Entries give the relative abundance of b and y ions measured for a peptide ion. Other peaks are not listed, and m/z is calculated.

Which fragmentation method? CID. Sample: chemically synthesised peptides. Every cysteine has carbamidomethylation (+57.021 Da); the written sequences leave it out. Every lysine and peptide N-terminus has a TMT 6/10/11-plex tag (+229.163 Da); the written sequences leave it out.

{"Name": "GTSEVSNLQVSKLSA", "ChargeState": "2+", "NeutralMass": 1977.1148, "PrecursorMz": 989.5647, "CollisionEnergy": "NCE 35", "mz_values": [388.239,475.271,604.314,647.429,687.911,703.382,734.461,752.433,790.414,833.529,844.983,846.472,901.525,904.457,945.041,961.588,1017.541,1074.672,1145.600,1188.715,1244.668,1275.747,1331.700,1374.815,1503.858,1590.890,1691.938], "intensity_values": [4,7,36,36,3,24,38,1,14,23,93,24,100,23,41,30,20,12,27,11,20,28,9,15,3,3,1], "assignment": ["b2","b3","b4","y4","y11^2","b5","y5","y12^2","b6","y6","b12^2","y14^2","b13^2","b7","b14^2","y7","b8","y8","b9","y9","b10","y10","b11","y11","y12","y13","y14"]}

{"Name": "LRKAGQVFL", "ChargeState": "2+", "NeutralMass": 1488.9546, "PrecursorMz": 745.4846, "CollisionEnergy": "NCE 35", "mz_values": [279.170,343.254,464.329,492.840,499.355,556.869,574.361,606.403,679.937,856.613,927.650,984.672,991.614,1112.730,1147.715,1211.799], "intensity_values": [4,6,15,12,7,88,5,100,80,2,4,5,13,9,6,7], "assignment": ["y2","b1","b4^2","b5^2","b2","b6^2","y8^2","b7^2","b8^2","b3","b4","b5","y7","b6","y8","b7"]}

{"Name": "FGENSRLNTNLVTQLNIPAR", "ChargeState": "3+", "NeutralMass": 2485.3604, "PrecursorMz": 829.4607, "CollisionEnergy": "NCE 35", "mz_values": [343.209,377.239,434.260,456.293,456.767,460.743,506.301,517.285,562.843,563.303,570.336,574.307,619.864,624.830,670.388,677.346,681.852,683.420,727.410,738.394,764.378,783.952,787.928,811.478,838.452,862.002,902.481,905.518,912.526,920.479,959.023,962.540,1011.595,1016.045,1027.061,1033.563,1055.572,1072.587,1121.113,1124.679,1147.606,1156.632,1238.722,1248.653,1339.769,1362.696,1453.812,1475.780,1566.896,1574.849], "intensity_values": [16,8,5,6,3,9,1,2,2,18,14,6,2,3,1,11,49,28,2,52,7,1,56,21,12,3,41,11,55,3,23,39,32,100,3,2,44,35,6,14,7,36,8,1,5,2,4,2,4,3], "assignment": ["y3","b1","b2","y4","y8^2","b6^2","y9^2","b7^2","y10^2","b3","y5","b8^2","y11^2","b9^2","y12^2","b4","b10^2","y6","y13^2","b11^2","b5","y14^2","b12^2","y7","b13^2","y15^2","b14^2","y16^2","y8","b6","b15^2","y17^2","y9","b16^2","y18^2","b7","y19^2","b17^2","b18^2","y10","b8","b19^2","y11","b9","y12","b10","y13","b11","y14","b12"]}

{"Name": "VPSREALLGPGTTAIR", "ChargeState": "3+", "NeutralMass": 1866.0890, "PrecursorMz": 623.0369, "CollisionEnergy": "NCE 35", "mz_values": [230.648,329.239,335.216,358.208,359.240,386.719,399.737,435.256,443.261,460.288,491.798,499.803,513.323,548.340,561.336,576.851,599.843,618.357,653.888,669.424,677.894,704.411,715.410,754.935,769.936,772.431,790.454,846.996,869.504,885.515,982.588,998.599,1069.636,1095.672,1152.694,1198.679], "intensity_values": [18,22,8,5,3,3,7,5,1,3,24,5,10,21,5,29,7,8,7,3,1,7,21,23,100,35,55,37,3,11,3,3,7,3,2,5], "assignment": ["y4^2","b1","b4^2","y7^2","y3","y8^2","b5^2","b6^2","y9^2","y4","b7^2","y10^2","b3","b8^2","y5","b9^2","y12^2","y6","b11^2","b4","y13^2","b12^2","y7","b13^2","y15^2","y8","b14^2","b15^2","b6","y9","b7","y10","y11","b8","b9","y12"]}

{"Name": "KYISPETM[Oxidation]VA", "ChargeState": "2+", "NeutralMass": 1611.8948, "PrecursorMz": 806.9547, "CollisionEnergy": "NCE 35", "mz_values": [587.428,588.855,639.379,663.302,712.897,750.334,762.431,863.418,950.608,1176.703,1277.751], "intensity_values": [6,24,29,15,100,18,68,18,29,9,3], "assignment": ["b1","b6^2","b7^2","y6","b8^2","y7","b9^2","y8","b4","b6","b7"]}

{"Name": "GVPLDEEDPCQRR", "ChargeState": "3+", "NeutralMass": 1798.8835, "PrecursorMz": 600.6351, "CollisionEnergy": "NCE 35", "mz_values": [230.143,287.192,358.685,386.260,416.198,480.719,545.241,707.823,711.424,716.362,813.393,840.466,969.509,1084.536], "intensity_values": [2,1,100,7,5,4,20,2,17,1,3,3,3,23], "assignment": ["y3^2","b1","y5^2","b2","y6^2","y7^2","y8^2","y11^2","b5","y5","b12^2","b6","b7","b8"]}

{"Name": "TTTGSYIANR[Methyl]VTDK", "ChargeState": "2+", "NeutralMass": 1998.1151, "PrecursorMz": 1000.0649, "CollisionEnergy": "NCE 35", "mz_values": [331.218,376.276,432.266,491.303,533.313,590.335,592.350,654.859,677.367,691.419,705.401,733.912,754.917,784.436,812.431,834.960,840.430,861.536,953.514,975.578,1024.551,1046.616,1138.594,1159.700,1308.711,1322.763,1407.779,1409.795,1466.816,1508.827,1567.864,1623.854,1668.912], "intensity_values": [2,35,3,2,3,2,4,3,5,5,1,2,3,4,100,5,9,3,17,15,6,5,5,3,3,3,2,2,7,2,6,57,3], "assignment": ["b1","y1","b2","y2","b3","b4","y3","b10^2","b5","y4","y10^2","y11^2","b12^2","y12^2","b13^2","y13^2","b6","y5","b7","y6","b8","y7","b9","y8","b10","y9","b11","y10","y11","b12","y12","b13","y13"]}

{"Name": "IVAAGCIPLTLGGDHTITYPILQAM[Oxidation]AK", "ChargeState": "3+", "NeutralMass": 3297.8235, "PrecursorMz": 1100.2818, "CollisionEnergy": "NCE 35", "mz_values": [343.254,376.276,442.323,447.313,513.360,584.397,594.348,641.418,665.385,793.444,801.449,852.969,866.487,903.493,906.528,914.533,924.000,952.511,960.035,981.022,1010.559,1011.586,1019.612,1037.564,1088.088,1116.665,1124.670,1140.617,1144.630,1193.156,1197.159,1225.718,1249.698,1253.701,1279.728,1317.730,1338.802,1353.249,1358.224,1380.776,1393.743,1395.823,1426.766,1429.261,1452.845,1462.285,1478.796,1493.860,1567.872,1594.908,1731.967,1961.036], "intensity_values": [7,25,14,7,14,18,7,11,11,14,29,46,21,89,18,57,11,11,68,7,64,14,7,11,11,100,11,7,7,25,11,14,7,21,39,32,11,18,11,54,18,14,14,36,7,14,18,21,29,18,4,4], "assignment": ["b1","y1","b2","y2","b3","b4","y3","b5","y4","y5","b6","b15^2","y13^2","b16^2","y6","b7","y14^2","y15^2","b17^2","y16^2","b18^2","b8","y7","y17^2","y18^2","y8","b9","b20^2","y19^2","y20^2","b21^2","b10","y21^2","b22^2","y9","b23^2","b11","b24^2","y23^2","y10","y24^2","b12","b25^2","y25^2","b13","b26^2","y26^2","y11","b14","y12","y13","y16"]}

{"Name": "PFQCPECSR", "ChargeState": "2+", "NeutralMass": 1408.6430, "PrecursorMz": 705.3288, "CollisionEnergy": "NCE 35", "mz_values": [262.151,276.116,327.223,404.657,422.182,474.291,542.221,551.224,602.350,648.277,762.381,808.308,859.433,936.366,988.476,1083.435,1148.507,1235.539], "intensity_values": [3,2,1,3,35,30,10,3,62,56,100,43,5,25,77,17,19,23], "assignment": ["y2","y4^2","b1","y6^2","y3","b2","y8^2","y4","b3","y5","b4","y6","b5","y7","b6","y8","b7","b8"]}

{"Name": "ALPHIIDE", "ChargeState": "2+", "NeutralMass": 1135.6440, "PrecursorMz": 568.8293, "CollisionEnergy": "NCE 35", "mz_values": [263.087,301.207,324.705,376.171,381.247,414.291,418.729,437.789,489.255,495.303,511.344,626.314,648.403,723.367,761.487,836.451,874.571], "intensity_values": [5,2,88,7,88,17,1,43,6,100,12,1,25,4,20,1,1], "assignment": ["y2","b1","b4^2","y3","b5^2","b2","y7^2","b6^2","y4","b7^2","b3","y5","b4","y6","b5","y7","b6"]}